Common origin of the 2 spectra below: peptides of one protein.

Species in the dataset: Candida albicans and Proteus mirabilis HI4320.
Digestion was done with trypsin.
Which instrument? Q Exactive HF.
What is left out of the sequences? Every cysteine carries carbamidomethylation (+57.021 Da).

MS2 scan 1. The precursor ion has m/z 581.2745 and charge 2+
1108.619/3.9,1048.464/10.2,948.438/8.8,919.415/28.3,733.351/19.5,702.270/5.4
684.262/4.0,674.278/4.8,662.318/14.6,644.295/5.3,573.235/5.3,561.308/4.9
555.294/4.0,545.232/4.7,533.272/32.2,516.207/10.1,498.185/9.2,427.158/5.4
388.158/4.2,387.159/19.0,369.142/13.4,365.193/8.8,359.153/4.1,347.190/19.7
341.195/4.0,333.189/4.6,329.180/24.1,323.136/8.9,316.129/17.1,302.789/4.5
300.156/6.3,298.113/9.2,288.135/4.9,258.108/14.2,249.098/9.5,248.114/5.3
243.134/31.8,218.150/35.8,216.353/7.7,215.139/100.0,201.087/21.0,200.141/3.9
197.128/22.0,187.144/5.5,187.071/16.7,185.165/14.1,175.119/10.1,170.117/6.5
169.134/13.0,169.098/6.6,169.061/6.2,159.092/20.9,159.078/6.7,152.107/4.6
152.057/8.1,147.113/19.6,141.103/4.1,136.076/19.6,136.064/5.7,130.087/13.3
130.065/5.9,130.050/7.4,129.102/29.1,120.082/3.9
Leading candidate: LEGEAEWEAK
Reliability: firm
Alternative assignments: n/a
Fragment ions: y1-H2O at 129.102; y1-NH3 at 130.087; y1 at 147.113; int(EG-CO) at 159.078; imm. W at 159.092; int(EG-H2O) at 169.061; int(EG) at 187.071; y2-H2O at 200.141; int(EA) at 201.087; a2 at 215.139; y2 at 218.150; b2 at 243.134; int(GEA) at 258.108; int(EW-CO) at 288.135; b3 at 300.156; int(EW) at 316.129; y3-H2O at 329.180; y3 at 347.190; int(EAEW) at 516.207; y4 at 533.272; y5 at 662.318; y6 at 733.351; y8 at 919.415; y9 at 1048.464

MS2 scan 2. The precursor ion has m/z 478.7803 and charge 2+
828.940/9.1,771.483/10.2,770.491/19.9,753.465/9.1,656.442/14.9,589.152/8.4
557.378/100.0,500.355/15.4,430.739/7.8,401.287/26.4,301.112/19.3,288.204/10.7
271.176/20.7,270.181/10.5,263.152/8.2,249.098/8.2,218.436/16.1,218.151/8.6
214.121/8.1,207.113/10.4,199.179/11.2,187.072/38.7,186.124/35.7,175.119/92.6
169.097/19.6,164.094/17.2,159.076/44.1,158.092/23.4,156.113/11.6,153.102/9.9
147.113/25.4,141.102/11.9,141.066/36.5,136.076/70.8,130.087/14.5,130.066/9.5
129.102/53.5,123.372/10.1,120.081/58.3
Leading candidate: GENVGVLLR
Reliability: firm
Alternative assignments: n/a
Fragment ions: y1-NH3 at 158.092; a2 at 159.076; y1 at 175.119; int(NV-CO) at 186.124; b2 at 187.072; int(NV) at 214.121; int(GVL) at 270.181; y2-NH3 at 271.176; y2 at 288.204; b3 at 301.112; y3 at 401.287; y4 at 500.355; y5 at 557.378; y6 at 656.442; y7-NH3 at 753.465; y7 at 770.491

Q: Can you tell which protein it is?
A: Elongation factor Tu (tufB, B4F1I0, Proteus mirabilis).

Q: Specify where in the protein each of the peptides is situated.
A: LEGEAEWEAK (179-188), GENVGVLLR (272-280).

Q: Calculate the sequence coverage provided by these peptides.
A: 19 of 394 residues (5%).